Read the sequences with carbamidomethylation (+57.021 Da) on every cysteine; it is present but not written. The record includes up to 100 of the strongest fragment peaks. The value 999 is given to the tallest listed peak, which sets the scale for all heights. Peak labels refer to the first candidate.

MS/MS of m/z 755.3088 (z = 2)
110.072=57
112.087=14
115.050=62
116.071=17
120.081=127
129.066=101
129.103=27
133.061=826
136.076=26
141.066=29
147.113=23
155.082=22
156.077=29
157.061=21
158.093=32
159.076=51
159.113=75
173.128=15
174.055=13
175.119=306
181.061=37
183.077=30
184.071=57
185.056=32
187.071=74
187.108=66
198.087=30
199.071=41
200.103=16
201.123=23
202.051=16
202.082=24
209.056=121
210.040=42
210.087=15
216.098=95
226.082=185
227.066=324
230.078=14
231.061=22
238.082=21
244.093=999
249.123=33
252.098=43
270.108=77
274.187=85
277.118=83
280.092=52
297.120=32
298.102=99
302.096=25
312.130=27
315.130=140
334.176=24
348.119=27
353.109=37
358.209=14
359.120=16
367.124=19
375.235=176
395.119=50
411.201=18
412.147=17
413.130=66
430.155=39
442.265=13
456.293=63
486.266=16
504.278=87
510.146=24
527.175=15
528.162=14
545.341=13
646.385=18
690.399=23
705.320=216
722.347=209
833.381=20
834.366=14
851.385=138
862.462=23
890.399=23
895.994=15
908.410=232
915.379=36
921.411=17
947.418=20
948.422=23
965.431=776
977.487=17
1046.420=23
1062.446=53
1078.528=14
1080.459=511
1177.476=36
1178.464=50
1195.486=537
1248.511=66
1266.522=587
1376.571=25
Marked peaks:
y1 +R	175.12
y12	1266.52
b2 +NE	244.09
b3 +D	359.12
y1-17	158.09
y12-18	1248.51
b2-18	226.08
b2-17	227.07
a2	216.10
internal-GGS-18	184.07
internal-GGS	202.08
internal-DGG	230.08
internal-EDG	302.10
immonium R-17	112.09
immonium Y	136.08
Interpretation: NEDGGSEDSPPYSR
Certainty: possible
Runners-up: NEDGGESDSPPYSR, unlikely
Measured neutral mass: 1508.603 Da

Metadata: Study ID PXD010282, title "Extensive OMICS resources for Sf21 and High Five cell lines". Organisms in this study: Spodoptera frugiperda and Trichoplusia ni. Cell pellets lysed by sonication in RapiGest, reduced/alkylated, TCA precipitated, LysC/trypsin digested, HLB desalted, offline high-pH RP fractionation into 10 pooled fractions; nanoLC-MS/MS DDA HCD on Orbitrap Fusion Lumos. Sample details: strain: Sf21; material: cells; extract: tryptic peptides, high pH reversed-phase prefractionated; method: MaxQuant Andromeda peak list, HCD FTMS. Digestion was done with trypsin. Charge deconvolution was applied to those fragments whose charge was readable.